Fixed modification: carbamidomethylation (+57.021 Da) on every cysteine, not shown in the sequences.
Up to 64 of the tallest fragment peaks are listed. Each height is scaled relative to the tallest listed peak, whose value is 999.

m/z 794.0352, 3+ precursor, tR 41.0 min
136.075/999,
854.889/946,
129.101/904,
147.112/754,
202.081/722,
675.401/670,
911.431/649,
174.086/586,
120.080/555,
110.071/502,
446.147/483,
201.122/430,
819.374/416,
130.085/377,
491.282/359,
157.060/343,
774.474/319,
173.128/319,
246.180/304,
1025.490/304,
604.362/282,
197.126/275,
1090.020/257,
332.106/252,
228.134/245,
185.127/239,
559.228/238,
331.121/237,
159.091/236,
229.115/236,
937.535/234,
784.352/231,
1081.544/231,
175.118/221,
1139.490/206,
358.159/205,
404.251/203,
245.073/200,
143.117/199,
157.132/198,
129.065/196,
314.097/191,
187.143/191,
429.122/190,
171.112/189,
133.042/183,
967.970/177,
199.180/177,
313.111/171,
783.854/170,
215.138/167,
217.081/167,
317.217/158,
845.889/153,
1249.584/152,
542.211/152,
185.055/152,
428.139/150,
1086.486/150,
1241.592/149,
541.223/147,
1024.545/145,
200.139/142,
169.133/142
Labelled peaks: {"147.11": "y1 +K", "246.18": "y2 +V", "317.22": "y3 +A", "404.25": "y4 +S", "491.28": "y5 +S", "604.36": "y6 +L", "675.40": "y7 +A", "774.47": "y8 +V", "937.54": "y9 +Y", "1024.55": "y10 +S", "1241.59": "y12 +CG", "783.85": "y15++ +TSD[+21.9819]", "819.37": "y16++ +A", "854.89": "y17++ +A", "911.43": "y18++ +I", "967.97": "y19++ +L", "1025.49": "y20++ +D", "1090.02": "y21++ +E", "202.08": "b2 +NS", "331.12": "b3 +E", "446.15": "b4 +D", "559.23": "b5 +L", "1139.49": "b11", "129.10": "y1-H2O", "130.09": "y1-NH3", "845.89": "y17-H2O++", "185.06": "b2-NH3", "313.11": "b3-H2O", "314.10": "b3-NH3", "428.14": "b4-H2O", "429.12": "b4-NH3", "541.22": "b5-H2O", "542.21": "b5-NH3", "174.09": "a2", "143.12": "int VA-CO", "157.13": "int IA-CO", "171.11": "int VA", "173.13": "int LS-CO", "185.13": "int IA", "201.12": "int LS", "217.08": "int SE", "229.12": "int DL", "245.07": "int ED", "332.11": "int SED", "358.16": "int EDL", "133.04": "immonium C(cam)", "136.08": "immonium Y", "784.35": "y15++ isotope"}
Best candidate: NSEDLIAATSDCGSYVALSSAVK with a sodium ion in place of a proton (+21.982 Da); the site is not settled, probability 0.90
Precursor neutral mass: 2379.084 Da

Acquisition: The sample: organism: human gut metagenome; material: feces (ex vivo cultured gut microbiota). Proteins were subjected to digestion with trypsin. Fragmentation was carried out by HCD, with Orbitrap Exploris 480 as the instrument.